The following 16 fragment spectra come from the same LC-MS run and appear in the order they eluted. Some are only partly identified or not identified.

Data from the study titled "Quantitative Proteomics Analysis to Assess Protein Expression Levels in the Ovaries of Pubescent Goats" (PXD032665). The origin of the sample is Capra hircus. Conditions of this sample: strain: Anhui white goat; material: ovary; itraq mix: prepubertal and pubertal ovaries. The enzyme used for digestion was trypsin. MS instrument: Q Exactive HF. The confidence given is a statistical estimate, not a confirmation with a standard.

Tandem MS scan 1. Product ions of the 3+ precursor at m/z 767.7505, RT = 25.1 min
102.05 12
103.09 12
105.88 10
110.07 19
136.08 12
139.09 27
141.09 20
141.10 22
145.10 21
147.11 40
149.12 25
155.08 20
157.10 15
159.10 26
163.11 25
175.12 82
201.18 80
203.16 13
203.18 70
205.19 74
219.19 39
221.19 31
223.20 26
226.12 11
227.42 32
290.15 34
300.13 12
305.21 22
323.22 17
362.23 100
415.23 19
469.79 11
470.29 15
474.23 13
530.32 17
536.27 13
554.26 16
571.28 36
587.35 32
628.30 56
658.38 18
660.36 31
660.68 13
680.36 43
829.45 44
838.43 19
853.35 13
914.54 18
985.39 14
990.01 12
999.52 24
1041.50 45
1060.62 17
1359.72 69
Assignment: [iTRAQ8plex]-GPAGANGLP[Oxidation]GEK[iTRAQ8plex]GPP[Oxidation]GER - 70%; or something else - 30%
Peak assignments:
- 102.05: imm. E
- 175.12: y1
- 226.12: internal PAG
- 362.23: b1
- 474.23: y4
- 530.32: b3
- 554.26: y5-NH3
- 571.28: y5
- 587.35: b4
- 628.30: y6
- 658.38: b5
- 680.36: y10++
- 829.45: b7
- 1060.62: y7
- 1359.72: y10

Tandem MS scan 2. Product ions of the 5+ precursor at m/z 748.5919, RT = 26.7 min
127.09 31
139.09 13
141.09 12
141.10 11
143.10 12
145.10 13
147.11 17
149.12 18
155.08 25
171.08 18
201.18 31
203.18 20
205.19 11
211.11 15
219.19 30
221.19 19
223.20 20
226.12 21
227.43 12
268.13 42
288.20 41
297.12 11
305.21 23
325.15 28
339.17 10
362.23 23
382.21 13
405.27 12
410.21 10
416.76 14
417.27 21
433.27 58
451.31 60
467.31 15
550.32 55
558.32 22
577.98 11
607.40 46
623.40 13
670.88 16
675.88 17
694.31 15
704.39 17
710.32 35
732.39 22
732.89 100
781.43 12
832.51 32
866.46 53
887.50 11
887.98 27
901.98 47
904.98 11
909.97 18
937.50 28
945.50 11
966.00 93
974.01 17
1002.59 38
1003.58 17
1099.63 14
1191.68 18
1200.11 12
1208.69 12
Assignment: [iTRAQ8plex]-GAP[Oxidation]GEK[iTRAQ8plex]GEGGPP[Oxidation]GAAGPP[Oxidation]GGSGP[Oxidation]AGPP[Oxidation]GPQGVK[iTRAQ8plex] - 55%; or [iTRAQ8plex]-GAP[Oxidation]GEK[iTRAQ8plex]GEGGPP[Oxidation]GAAGP[Oxidation]P[Oxidation]GGSGPAGPP[Oxidation]GPQGVK[iTRAQ8plex] - 10%; or something else - 35%
Peak assignments (top candidate):
- 127.09: internal GP-CO
- 155.08: internal GP
- 171.08: internal P[Oxidation]G
- 211.11: internal PP[Oxidation]
- 226.12: internal PQ
- 268.13: internal GPP[Oxidation]
- 305.21: tag ion
- 325.15: internal GGPP[Oxidation]
- 339.17: internal PP[Oxidation]GA
- 362.23: b1
- 405.27: a2
- 416.76: y5++
- 433.27: b2
- 451.31: y1
- 550.32: y8++
- 607.40: y3
- 670.88: y11++
- 675.88: b8++
- 704.39: b9++
- 732.39: b5
- 732.89: b10++
- 781.43: b11++
- 832.51: y5
- 866.46: b13++
- 901.98: b14++
- 904.98: y17++
- 937.50: b15++
- 966.00: b16++
- 1002.59: y7
- 1099.63: y8
- 1200.11: b22++

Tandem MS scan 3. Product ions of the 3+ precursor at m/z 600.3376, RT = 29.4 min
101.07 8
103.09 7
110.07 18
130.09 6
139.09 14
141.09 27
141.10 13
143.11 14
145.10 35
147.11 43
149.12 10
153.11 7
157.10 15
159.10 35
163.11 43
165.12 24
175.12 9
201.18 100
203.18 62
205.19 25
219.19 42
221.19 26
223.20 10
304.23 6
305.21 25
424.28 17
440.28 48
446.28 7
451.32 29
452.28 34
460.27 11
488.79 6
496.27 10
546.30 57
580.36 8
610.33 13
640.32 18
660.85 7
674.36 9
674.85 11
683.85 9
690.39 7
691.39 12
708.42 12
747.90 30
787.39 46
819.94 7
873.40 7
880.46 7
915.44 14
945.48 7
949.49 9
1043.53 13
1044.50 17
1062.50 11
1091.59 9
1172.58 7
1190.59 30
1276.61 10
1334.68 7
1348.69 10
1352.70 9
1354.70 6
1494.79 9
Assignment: [iTRAQ8plex]-FLE[Methyl]DGPELEK[iTRAQ8plex] - 70%; or something else - 30%
Peak assignments:
- 305.21: tag ion
- 424.28: a1
- 451.32: y1
- 452.28: b1
- 460.27: y5++
- 488.79: y6++
- 546.30: y7++
- 580.36: y2
- 674.36: y9++
- 708.42: b3
- 880.46: b5
- 1091.59: y7
- 1348.69: b9

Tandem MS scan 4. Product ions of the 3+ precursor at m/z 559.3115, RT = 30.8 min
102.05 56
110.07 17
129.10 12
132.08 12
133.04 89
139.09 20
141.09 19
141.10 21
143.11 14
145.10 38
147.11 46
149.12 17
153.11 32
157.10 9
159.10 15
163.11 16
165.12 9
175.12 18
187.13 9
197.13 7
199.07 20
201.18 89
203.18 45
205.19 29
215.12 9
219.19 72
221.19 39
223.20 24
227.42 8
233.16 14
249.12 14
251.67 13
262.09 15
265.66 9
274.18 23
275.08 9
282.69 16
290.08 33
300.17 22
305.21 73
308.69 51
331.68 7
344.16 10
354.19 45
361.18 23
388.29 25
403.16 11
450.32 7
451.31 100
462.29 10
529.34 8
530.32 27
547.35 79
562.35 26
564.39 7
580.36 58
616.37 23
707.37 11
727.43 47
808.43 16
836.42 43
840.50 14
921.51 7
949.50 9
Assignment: K[iTRAQ8plex]NC[Carbamidomethyl]ELFEK[iTRAQ8plex] - 65%; or [iTRAQ8plex]-KNC[Carbamidomethyl]ELFEK[iTRAQ8plex] - 25%
Peak assignments (top candidate):
- 102.05: imm. E
- 133.04: imm. C(cam)
- 265.66: b2-NH3++
- 274.18: b2++
- 305.21: tag ion
- 354.19: b3++
- 403.16: internal C[Carbamidomethyl]EL
- 451.31: y1
- 529.34: b2-H2O
- 530.32: b2-NH3
- 547.35: b2
- 562.35: y2-H2O
- 580.36: y2
- 707.37: b3
- 727.43: y3
- 808.43: a4
- 836.42: b4
- 840.50: y4
- 921.51: a5
- 949.50: b5

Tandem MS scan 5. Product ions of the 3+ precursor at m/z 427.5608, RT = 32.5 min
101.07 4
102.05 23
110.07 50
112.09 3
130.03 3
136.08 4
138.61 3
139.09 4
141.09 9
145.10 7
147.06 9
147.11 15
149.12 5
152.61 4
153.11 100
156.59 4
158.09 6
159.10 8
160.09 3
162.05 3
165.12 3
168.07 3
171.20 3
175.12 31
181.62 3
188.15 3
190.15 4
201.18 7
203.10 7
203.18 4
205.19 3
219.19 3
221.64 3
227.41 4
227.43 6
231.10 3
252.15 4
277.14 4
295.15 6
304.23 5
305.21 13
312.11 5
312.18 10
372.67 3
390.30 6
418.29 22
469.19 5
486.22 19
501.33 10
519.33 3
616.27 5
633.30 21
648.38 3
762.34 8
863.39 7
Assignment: [iTRAQ8plex]-ITEFC[Propionamide]HR - 90%
Peak assignments:
- 102.05: imm. E
- 110.07: imm. H
- 112.09: imm. R-NH3
- 156.59: y2++
- 158.09: y1-NH3
- 175.12: y1
- 203.10: internal TE-CO
- 231.10: internal TE
- 295.15: y2-NH3
- 312.11: internal C[Propionamide]H
- 312.18: y2
- 372.67: y5-H2O++
- 390.30: a1
- 418.29: b1
- 469.19: y3-NH3
- 486.22: y3
- 501.33: b2-H2O
- 616.27: y4-NH3
- 633.30: y4
- 648.38: b3
- 762.34: y5
- 863.39: y6

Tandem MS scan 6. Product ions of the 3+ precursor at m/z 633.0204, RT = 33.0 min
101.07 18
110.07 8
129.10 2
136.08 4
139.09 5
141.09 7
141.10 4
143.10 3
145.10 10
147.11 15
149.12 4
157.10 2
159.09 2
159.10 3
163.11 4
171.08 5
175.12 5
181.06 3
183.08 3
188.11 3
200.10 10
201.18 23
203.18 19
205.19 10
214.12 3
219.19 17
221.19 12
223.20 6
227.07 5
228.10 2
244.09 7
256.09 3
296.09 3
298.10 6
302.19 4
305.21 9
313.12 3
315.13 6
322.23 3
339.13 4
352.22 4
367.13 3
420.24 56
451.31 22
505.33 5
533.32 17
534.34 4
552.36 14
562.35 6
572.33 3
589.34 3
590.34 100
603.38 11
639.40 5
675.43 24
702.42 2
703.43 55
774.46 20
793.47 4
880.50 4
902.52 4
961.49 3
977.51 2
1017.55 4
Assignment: [iTRAQ8plex]-DLGLAQDSAT[Dehydrated]STK[iTRAQ8plex] - 60%; or [iTRAQ8plex]-DLGLAQDS[Dehydrated]ATSTK[iTRAQ8plex] - 15%; or [iTRAQ8plex]-DLGLAQDSATS[Dehydrated]TK[iTRAQ8plex] - 15%
Peak assignments (top candidate):
- 101.07: imm. Q
- 171.08: internal T[Dehydrated]S
- 200.10: internal AQ
- 244.09: internal QD
- 305.21: tag ion
- 420.24: b1
- 451.31: y1
- 505.33: a2
- 533.32: b2
- 552.36: y2
- 562.35: a3
- 572.33: b3-H2O
- 590.34: b3
- 639.40: y3
- 675.43: a4
- 703.43: b4
- 774.46: b5
- 793.47: y5
- 880.50: y6
- 902.52: b6
- 977.51: y7-H2O
- 1017.55: b7

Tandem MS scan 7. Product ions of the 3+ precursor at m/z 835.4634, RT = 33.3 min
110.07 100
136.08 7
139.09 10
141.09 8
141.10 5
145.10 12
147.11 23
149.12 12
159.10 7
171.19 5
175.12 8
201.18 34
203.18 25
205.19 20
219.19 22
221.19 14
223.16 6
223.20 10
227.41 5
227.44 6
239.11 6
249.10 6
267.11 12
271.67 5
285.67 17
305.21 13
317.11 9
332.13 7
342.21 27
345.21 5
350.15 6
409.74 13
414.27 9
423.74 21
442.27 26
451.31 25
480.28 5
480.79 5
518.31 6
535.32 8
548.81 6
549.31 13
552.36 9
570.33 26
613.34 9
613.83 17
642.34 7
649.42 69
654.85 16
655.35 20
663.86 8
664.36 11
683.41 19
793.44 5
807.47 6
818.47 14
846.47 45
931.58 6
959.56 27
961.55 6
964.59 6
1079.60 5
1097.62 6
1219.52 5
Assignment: [iTRAQ8plex]-HQLYIHETVN[Deamidated]SNIPTK[iTRAQ8plex] with an M+1 precursor - 40%; or [iTRAQ8plex]-HQLYIHETVNSNIPTK[iTRAQ8plex] with an M+2 precursor - 25%; or [iTRAQ8plex]-HQLYIHETVNSN[Deamidated]IPTK[iTRAQ8plex] with an M+1 precursor - 20%
Peak assignments (top candidate):
- 110.07: imm. H
- 136.08: imm. Y
- 285.67: b2++
- 317.11: internal N[Deamidated]SN
- 342.21: b3++
- 414.27: a1
- 423.74: b4++
- 442.27: b1
- 451.31: y1
- 480.28: b5++
- 480.79: b5++ isotope
- 548.81: b6++
- 549.31: b6++ isotope
- 552.36: y2
- 570.33: b2
- 613.34: b7++
- 649.42: y3
- 654.85: b8-H2O++
- 655.35: b8-NH3++
- 663.86: b8++
- 664.36: b8++ isotope
- 683.41: b3
- 846.47: b4
- 959.56: b5
- 1079.60: b6-NH3

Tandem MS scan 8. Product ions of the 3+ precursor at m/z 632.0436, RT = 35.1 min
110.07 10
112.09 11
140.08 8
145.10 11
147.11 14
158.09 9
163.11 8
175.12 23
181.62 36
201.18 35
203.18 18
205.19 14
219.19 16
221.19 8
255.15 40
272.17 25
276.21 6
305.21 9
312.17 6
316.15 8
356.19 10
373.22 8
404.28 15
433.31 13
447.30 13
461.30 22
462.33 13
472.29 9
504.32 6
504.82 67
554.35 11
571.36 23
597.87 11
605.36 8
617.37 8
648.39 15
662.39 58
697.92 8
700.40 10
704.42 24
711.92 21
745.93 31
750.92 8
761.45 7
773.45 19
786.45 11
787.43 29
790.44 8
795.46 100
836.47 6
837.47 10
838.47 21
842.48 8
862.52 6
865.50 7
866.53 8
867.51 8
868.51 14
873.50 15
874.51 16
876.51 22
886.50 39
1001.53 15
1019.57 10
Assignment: [iTRAQ8plex]-VK[iTRAQ8plex]D[Carbamidomethyl]VSEVVTPR - 60%; or something else - 40%
Peak assignments:
- 112.09: imm. R-NH3
- 158.09: y1-NH3
- 175.12: y1
- 255.15: y2-NH3
- 272.17: y2
- 316.15: internal VSE
- 356.19: y3-NH3
- 373.22: y3
- 404.28: b1
- 472.29: y4
- 504.82: b3++
- 554.35: b4++
- 571.36: y5
- 597.87: b5++
- 605.36: internal K[iTRAQ8plex]D[Carbamidomethyl]
- 662.39: b6++
- 700.40: y6
- 704.42: internal K[iTRAQ8plex]D[Carbamidomethyl]V
- 711.92: b7++
- 745.93: y10++
- 761.45: b8++
- 787.43: y7
- 886.50: y8

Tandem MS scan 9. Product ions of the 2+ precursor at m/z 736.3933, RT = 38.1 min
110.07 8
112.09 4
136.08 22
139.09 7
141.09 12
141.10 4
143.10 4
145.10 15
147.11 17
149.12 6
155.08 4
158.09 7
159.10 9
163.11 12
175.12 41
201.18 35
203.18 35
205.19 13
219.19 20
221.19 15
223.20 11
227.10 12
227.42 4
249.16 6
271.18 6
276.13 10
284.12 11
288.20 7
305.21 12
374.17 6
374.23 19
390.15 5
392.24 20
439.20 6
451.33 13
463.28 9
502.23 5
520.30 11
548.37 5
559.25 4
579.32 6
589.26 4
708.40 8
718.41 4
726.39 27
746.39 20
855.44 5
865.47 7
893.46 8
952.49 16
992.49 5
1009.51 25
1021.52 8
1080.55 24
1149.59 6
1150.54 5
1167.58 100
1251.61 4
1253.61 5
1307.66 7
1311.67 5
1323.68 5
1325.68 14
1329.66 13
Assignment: [iTRAQ8plex]-SAGPEFQYIR - 99%
Peak assignments:
- 112.09: imm. R-NH3
- 136.08: imm. Y
- 155.08: internal GP
- 158.09: y1-NH3
- 175.12: y1
- 227.10: internal PE
- 271.18: y2-NH3
- 276.13: internal FQ
- 284.12: internal GPE
- 288.20: y2
- 305.21: tag ion
- 374.17: internal PEF
- 392.24: b1
- 439.20: internal FQY
- 463.28: b2
- 502.23: internal PEFQ
- 520.30: b3
- 579.32: y4
- 718.41: a5
- 726.39: y5
- 746.39: b5
- 855.44: y6
- 865.47: a6
- 893.46: b6
- 952.49: y7
- 992.49: y8-NH3
- 1009.51: y8
- 1021.52: b7
- 1080.55: y9
- 1167.58: b8-NH3

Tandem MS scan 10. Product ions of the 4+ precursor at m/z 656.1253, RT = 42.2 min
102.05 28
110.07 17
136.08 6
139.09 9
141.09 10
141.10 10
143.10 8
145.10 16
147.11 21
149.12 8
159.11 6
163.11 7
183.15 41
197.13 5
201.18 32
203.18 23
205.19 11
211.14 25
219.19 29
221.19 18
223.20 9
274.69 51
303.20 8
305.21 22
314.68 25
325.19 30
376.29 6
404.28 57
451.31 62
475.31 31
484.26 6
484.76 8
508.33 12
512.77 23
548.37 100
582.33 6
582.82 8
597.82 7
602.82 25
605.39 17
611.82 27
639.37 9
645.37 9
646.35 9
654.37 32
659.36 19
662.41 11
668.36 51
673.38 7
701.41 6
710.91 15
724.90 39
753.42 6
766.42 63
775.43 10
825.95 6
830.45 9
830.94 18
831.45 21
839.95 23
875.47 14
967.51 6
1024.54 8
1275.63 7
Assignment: [iTRAQ8plex]-VAPEEH[Carbamidomethyl]PTLLTEAPLNPK[iTRAQ8plex] - 70%; or something else - 30%
Peak assignments:
- 102.05: imm. E
- 110.07: imm. H
- 183.15: internal PL-CO
- 211.14: internal PL
- 274.69: y2++
- 325.19: internal PLN
- 404.28: b1
- 451.31: y1
- 475.31: b2
- 512.77: b6++
- 548.37: y2
- 602.82: b8-H2O++
- 611.82: b8++
- 659.36: b9-H2O++
- 662.41: y3
- 668.36: b9++
- 701.41: b4
- 724.90: b10++
- 766.42: b11-H2O++
- 775.43: b11++
- 830.45: b5
- 830.94: b12-H2O++
- 831.45: b12-H2O++ isotope
- 839.95: b12++
- 875.47: b13++
- 1024.54: b6

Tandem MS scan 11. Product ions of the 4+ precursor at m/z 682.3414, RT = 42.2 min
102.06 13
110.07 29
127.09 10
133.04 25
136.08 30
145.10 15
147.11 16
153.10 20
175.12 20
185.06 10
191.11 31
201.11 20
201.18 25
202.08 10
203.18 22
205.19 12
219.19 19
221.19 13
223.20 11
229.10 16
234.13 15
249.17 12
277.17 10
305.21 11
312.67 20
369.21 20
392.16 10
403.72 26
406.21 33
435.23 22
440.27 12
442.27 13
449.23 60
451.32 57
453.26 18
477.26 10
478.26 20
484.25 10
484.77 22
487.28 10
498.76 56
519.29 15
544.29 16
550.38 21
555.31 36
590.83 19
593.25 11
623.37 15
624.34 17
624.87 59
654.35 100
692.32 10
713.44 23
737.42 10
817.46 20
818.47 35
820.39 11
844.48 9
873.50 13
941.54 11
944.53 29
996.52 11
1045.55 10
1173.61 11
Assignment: [iTRAQ8plex]-Q[Ammonia-loss]AHLC[Carbamidomethyl]VLASNC[Carbamidomethyl]DEPMYVK[iTRAQ8plex] - 75%; or something else - 25%
Peak assignments:
- 102.06: imm. E
- 110.07: imm. H
- 133.04: imm. C(cam)
- 136.08: imm. Y
- 305.21: tag ion
- 312.67: b3++
- 369.21: b4++
- 392.16: internal PMY
- 449.23: b5++
- 451.32: y1
- 487.28: b2
- 498.76: b6++
- 550.38: y2
- 555.31: b7++
- 590.83: b8++
- 624.34: b3
- 713.44: y3
- 737.42: b4
- 844.48: y4
- 941.54: y5
- 996.52: b6

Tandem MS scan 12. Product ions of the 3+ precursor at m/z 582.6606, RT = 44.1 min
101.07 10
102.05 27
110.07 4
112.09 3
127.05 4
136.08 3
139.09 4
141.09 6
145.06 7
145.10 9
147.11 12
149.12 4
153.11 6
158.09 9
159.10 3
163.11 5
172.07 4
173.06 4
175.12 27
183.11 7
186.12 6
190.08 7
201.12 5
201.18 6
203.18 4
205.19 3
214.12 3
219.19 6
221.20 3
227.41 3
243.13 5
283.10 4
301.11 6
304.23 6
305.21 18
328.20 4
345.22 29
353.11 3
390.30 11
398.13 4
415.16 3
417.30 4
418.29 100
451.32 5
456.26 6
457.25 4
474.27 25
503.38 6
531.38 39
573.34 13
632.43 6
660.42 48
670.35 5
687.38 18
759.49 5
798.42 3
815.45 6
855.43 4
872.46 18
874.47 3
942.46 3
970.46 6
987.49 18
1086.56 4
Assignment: [iTRAQ8plex]-LIEVN[Deamidated]GQNVEGLR - 90%
Peak assignments:
- 101.07: imm. Q
- 102.05: imm. E
- 112.09: imm. R-NH3
- 145.06: internal N[Deamidated]G-CO
- 158.09: y1-NH3
- 173.06: internal N[Deamidated]G
- 175.12: y1
- 186.12: internal NV-CO
- 214.12: internal NV
- 243.13: internal IE
- 301.11: internal N[Deamidated]GQ
- 328.20: y3-NH3
- 345.22: y3
- 390.30: a1
- 415.16: internal N[Deamidated]GQN
- 418.29: b1
- 456.26: y4-H2O
- 474.27: y4
- 503.38: a2
- 531.38: b2
- 573.34: y5
- 632.43: a3
- 660.42: b3
- 670.35: y6-NH3
- 687.38: y6
- 759.49: b4
- 798.42: y7-NH3
- 815.45: y7
- 855.43: y8-NH3
- 872.46: y8
- 970.46: y9-NH3
- 987.49: y9
- 1086.56: y10

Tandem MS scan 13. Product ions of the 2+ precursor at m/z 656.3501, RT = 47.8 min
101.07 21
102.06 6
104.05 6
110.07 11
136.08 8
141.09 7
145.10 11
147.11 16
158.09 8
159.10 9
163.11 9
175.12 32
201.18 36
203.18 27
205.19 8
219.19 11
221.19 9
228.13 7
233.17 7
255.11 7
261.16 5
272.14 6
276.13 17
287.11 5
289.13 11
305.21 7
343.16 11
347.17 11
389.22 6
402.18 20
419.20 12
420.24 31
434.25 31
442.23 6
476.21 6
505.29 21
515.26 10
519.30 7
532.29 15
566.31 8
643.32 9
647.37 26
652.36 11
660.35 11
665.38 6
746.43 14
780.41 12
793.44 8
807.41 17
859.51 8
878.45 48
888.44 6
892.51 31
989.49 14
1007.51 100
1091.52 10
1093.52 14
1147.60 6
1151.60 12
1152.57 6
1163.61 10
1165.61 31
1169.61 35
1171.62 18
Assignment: [iTRAQ8plex]-EAFQLFD[Dehydrated]R - 90%
Peak assignments:
- 101.07: imm. Q
- 102.06: imm. E
- 158.09: y1-NH3
- 175.12: y1
- 255.11: y2-NH3
- 272.14: y2
- 305.21: tag ion
- 347.17: internal AFQ
- 389.22: internal FQL
- 402.18: y3-NH3
- 419.20: y3
- 434.25: b1
- 505.29: b2
- 515.26: y4-NH3
- 532.29: y4
- 643.32: y5-NH3
- 652.36: b3
- 660.35: y5
- 780.41: b4
- 807.41: y6
- 878.45: y7

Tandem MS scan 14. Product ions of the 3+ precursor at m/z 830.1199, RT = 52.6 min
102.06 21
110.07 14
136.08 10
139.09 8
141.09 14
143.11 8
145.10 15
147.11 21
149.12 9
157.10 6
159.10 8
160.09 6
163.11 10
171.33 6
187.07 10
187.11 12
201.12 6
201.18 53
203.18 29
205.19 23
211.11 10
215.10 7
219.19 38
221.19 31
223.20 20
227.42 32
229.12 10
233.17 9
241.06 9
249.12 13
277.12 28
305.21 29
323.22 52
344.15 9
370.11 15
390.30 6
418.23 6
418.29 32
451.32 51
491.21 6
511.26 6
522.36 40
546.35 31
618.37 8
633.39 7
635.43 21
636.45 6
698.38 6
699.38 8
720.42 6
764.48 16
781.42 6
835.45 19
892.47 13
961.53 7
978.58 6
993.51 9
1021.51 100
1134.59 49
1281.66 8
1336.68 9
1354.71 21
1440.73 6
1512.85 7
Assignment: [iTRAQ8plex]-LQSSDGEIFEVDVEIAK[iTRAQ8plex] with an M+1 precursor - 99%
Peak assignments:
- 102.06: imm. E
- 344.15: internal EVD
- 390.30: a1
- 418.29: b1
- 451.32: y1
- 491.21: internal FEVD
- 522.36: y2
- 546.35: b2
- 633.39: b3
- 635.43: y3
- 720.42: b4
- 764.48: y4
- 835.45: b5
- 892.47: b6
- 961.53: y6-NH3
- 978.58: y6
- 993.51: a7
- 1021.51: b7
- 1134.59: b8
- 1281.66: b9

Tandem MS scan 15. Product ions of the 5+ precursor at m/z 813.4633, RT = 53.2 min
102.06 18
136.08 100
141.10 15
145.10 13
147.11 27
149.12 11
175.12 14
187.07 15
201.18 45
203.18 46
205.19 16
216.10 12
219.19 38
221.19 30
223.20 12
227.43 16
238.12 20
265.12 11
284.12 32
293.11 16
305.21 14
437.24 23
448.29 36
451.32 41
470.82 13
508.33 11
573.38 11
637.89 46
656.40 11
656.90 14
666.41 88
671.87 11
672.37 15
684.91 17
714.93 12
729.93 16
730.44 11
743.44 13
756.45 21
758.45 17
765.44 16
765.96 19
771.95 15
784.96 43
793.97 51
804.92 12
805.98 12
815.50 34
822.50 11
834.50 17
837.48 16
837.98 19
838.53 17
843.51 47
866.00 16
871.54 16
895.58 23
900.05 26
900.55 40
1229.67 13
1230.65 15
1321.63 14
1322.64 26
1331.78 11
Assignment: [iTRAQ8plex]-TK[iTRAQ8plex]PPLE[Carbamidomethyl]PGTVLYEGELSQFAEDIK[iTRAQ8plex]K[iTRAQ8plex] - 30%; or something else - 70%
Peak assignments:
- 102.06: imm. E
- 136.08: imm. Y
- 305.21: tag ion
- 451.32: y1
- 573.38: b5++
- 656.40: y6++
- 656.90: y6++ isotope
- 666.41: b6++
- 714.93: b7++
- 743.44: b8++
- 784.96: b9-H2O++
- 793.97: b9++
- 834.50: b10-H2O++
- 837.48: y9++
- 837.98: y9++ isotope
- 843.51: b10++
- 900.05: b11++
- 900.55: b11++ isotope

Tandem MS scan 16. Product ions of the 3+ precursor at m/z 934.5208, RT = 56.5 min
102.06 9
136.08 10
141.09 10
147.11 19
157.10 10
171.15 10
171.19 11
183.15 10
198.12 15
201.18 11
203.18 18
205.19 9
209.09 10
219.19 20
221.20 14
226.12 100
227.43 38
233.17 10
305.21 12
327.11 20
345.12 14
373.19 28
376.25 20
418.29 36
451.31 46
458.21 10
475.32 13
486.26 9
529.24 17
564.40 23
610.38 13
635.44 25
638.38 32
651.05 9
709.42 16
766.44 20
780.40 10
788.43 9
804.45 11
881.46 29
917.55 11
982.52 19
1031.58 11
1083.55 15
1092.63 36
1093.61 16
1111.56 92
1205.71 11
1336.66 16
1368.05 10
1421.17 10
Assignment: [iTRAQ8plex]-LGYAGN[Deamidated]TEPQFIIPSC[Carbamidomethyl]IAIK[iTRAQ8plex] - 99%
Peak assignments:
- 102.06: imm. E
- 136.08: imm. Y
- 198.12: internal PQ-CO
- 226.12: internal PQ
- 327.11: internal PSC[Carbamidomethyl]-H2O
- 345.12: internal PSC[Carbamidomethyl]
- 373.19: internal PQF
- 418.29: b1
- 451.31: y1
- 458.21: internal IPSC[Carbamidomethyl]
- 475.32: b2
- 529.24: internal PSC[Carbamidomethyl]IA
- 564.40: y2
- 610.38: a3
- 635.44: y3
- 638.38: b3
- 709.42: b4
- 766.44: b5
- 881.46: b6
- 982.52: b7
- 1092.63: y7
- 1111.56: b8
- 1205.71: y8
- 1336.66: b10